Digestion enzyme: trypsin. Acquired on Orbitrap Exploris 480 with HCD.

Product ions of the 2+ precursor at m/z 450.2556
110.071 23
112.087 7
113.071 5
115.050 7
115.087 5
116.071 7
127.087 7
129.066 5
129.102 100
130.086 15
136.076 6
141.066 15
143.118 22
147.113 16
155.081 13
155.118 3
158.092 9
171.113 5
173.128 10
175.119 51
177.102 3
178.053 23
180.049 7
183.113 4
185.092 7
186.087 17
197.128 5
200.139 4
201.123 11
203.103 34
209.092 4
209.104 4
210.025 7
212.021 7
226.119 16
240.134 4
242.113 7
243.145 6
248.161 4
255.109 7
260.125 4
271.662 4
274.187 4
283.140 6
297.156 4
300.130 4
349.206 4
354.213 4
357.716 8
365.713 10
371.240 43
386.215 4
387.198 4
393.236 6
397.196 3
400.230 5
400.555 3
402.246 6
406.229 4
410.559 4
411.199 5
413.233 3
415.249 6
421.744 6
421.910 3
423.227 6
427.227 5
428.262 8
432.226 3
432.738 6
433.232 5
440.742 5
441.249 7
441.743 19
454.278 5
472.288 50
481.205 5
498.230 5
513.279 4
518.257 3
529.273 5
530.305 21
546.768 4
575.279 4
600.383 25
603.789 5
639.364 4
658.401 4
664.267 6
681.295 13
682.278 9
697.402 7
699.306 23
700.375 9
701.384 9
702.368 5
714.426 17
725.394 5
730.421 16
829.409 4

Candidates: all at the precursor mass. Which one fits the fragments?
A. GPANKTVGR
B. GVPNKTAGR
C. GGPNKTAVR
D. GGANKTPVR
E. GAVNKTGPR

Answer: D
Matches (b and y ions) = 5 for A, 3 for B, 6 for C, 14 for D and 4 for E.

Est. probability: 0.99
What each peak is: y1 175.12 | y2 274.19 | y3 371.24 | y4 472.29 | y5 600.38 | y6 714.43 | y6++ 357.72 | y7++ 393.24 | y8++ 421.74 | b2 115.05 | b3 186.09 | b4 300.13 | b6 529.27 | b8 725.39 | y3-NH3 354.21 | y4-H2O 454.28 | y6-NH3 697.40 | y6-NH3++ 349.21 | y8-NH3++ 413.23 | b5-NH3 411.20 | a3 158.09 | prec-H2O++ 441.25 | prec-NH3++ 441.74 | immonium R-NH3 112.09